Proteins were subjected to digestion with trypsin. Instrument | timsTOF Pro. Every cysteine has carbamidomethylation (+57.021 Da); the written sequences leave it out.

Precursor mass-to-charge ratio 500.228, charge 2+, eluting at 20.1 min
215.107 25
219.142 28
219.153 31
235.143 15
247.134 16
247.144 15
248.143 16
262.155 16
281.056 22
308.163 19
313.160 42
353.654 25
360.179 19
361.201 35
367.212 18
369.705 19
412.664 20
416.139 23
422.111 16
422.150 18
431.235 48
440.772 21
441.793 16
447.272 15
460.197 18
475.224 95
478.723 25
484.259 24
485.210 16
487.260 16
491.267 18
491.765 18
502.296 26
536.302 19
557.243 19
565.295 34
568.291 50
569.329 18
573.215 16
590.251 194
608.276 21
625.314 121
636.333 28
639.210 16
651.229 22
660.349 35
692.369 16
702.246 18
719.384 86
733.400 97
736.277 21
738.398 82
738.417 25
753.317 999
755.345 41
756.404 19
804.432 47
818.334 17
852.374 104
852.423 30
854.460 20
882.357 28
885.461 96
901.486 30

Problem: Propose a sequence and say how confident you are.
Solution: {"FVYDDNAR": "98%"}

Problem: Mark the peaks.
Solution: 753.32: y6; 590.25: y5; 852.37: y7; 475.22: y4; 219.15: a2; 416.14: int. DDNA; 736.28: y6-NH3; 247.14: b2